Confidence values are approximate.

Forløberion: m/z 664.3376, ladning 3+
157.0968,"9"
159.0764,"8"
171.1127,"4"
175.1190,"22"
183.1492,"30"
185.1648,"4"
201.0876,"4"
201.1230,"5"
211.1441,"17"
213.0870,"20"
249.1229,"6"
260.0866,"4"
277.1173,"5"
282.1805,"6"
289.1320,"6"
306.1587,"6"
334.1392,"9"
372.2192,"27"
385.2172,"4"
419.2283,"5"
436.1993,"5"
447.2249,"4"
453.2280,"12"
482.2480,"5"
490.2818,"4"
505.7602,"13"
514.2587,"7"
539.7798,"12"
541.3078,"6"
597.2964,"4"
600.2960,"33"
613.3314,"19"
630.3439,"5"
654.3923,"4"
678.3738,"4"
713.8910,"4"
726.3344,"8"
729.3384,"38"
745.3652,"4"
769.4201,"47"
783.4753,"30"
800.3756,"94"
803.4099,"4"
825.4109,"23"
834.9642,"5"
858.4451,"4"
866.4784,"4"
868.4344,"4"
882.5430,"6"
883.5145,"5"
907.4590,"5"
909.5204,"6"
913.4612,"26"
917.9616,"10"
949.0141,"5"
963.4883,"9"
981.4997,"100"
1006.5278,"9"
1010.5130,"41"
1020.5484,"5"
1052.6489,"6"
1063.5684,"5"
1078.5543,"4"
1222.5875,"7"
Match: GVVERIDPDPLAEFFMR
Match probability: 99%
Modifications: none
Elemental formula: C90H139N23O26S
Share of listed intensity explained: 72%
Bond coverage: 14 of 16
Source protein: Pyridoxamine 5'-phosphate oxidase N-terminal domain-containing protein (FRAAL1619, Q0RQA2)
Organism: Frankia alni
Measured neutral mass: 1989.991 Da
Order not fixed by the main ion series: G1-V2, E4-R5
Peak labels:
157.0968  b2
175.1190  y1
183.1492  int(PL-CO)
201.0876  int(AE)
211.1441  int(PL)
213.0870  int(DP)
249.1229  int(EF-CO)
277.1173  int(EF)
282.1805  int(PLA)
289.1320  y2-NH3
306.1587  y2
385.2172  b7(2+)
436.1993  y3-NH3
453.2280  y3
482.2480  b9-H2O(2+)
505.7602  y8(2+)
514.2587  int(ERID)
539.7798  b10(2+)
541.3078  b5
600.2960  y4
654.3923  b6
729.3384  y5
769.4201  b7
800.3756  y6
866.4784  b8
868.4344  y14(2+)
913.4612  y7
917.9616  y15(2+)
963.4883  b9-H2O
981.4997  b9
1010.5130  y8
1078.5543  b10
1222.5875  y10

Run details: The specimen is from Frankia alni ACN14a. Sample conditions: strain: ACN14a. Proteolytic enzyme: trypsin. These spectra were measured on Q Exactive.